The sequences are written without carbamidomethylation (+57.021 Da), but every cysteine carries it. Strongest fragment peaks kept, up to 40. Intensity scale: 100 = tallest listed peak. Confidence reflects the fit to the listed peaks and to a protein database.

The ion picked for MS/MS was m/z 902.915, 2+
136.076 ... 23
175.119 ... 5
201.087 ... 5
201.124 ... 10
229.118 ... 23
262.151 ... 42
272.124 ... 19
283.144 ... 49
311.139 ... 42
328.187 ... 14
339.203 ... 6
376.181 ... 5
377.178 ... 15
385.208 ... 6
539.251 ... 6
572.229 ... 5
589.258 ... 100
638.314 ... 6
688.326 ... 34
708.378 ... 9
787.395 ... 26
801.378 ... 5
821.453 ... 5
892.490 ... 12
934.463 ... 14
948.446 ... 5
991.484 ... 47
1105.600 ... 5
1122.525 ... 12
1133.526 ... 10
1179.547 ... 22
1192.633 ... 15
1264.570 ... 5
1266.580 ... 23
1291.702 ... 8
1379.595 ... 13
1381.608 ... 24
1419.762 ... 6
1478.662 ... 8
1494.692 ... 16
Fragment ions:
175.119: y1
262.151: y2
377.178: y3
589.258: y5
688.326: y6
787.395: y7
934.463: y8
991.484: y9
1122.525: y10
1179.547: y11
1266.580: y12
1381.608: y13
1494.692: y14
311.139: b2
539.251: b4
572.229: y5-NH3
283.144: a2
201.124: LD-CO internal
229.118: LD internal
376.181: FLD internal
136.076: immonium Y
Possible sequences:
  YFLDSGMGFVVPDDSR (confidence 0.99)
Calculated monoisotopic mass: 1803.8138 Da
Matched intensity: 77%
Bond coverage: 13 of 15
Protein's organism: Photorhabdus laumondii
Order taken from the database: Y1-F2, P12-D13
Probably co-isolated: EAAIQVSNVAIFNAATGK, charge 2, m/z 902.49; its peaks: b2 201.087, b3 272.124, b4 385.208, y7 708.378, y8 821.453, y9 892.490, y11 1105.600, y12 1192.633, y13 1291.702, y14 1419.762

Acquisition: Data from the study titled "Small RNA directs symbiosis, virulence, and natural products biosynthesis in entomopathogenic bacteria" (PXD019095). Derived from Photorhabdus laumondii. The sample was digested using trypsin. The instrument in this experiment was Q Exactive.